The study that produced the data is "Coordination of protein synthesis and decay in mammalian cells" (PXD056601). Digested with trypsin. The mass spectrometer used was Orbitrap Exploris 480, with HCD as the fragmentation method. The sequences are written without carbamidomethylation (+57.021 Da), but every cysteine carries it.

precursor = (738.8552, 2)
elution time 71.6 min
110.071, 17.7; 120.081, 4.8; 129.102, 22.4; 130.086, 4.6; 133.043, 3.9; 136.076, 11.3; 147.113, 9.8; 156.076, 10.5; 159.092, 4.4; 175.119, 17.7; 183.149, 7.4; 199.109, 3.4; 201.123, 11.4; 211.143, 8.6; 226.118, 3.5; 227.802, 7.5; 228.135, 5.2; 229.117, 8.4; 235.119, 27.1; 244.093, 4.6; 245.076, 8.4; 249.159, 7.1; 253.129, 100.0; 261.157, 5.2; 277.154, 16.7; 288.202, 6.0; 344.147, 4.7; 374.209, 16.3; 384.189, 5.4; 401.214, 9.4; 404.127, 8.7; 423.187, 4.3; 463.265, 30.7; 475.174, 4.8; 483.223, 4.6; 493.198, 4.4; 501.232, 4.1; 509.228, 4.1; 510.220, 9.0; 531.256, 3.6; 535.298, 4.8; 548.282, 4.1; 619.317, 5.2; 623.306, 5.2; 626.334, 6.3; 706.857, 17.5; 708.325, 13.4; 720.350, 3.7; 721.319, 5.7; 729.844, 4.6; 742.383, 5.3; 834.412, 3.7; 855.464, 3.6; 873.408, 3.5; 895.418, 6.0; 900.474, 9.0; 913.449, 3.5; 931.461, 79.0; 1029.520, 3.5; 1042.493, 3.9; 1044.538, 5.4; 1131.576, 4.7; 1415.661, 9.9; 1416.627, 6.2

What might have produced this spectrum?
GSSNSLPSQAFPER, 99%

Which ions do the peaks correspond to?
175.119 = y1; 401.214 = y3; 548.282 = y4; 619.317 = y5; 834.412 = y7; 931.461 = y8; 1044.538 = y9; 1131.576 = y10; 623.306 = y11(2+); 384.189 = y3-NH3; 531.256 = y4-NH3; 913.449 = y8-H2O; 729.844 = precursor-H2O(2+); 120.081 = immonium F

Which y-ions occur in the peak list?
y1, y3, y4, y5, y7, y8, y9, y10 and y11.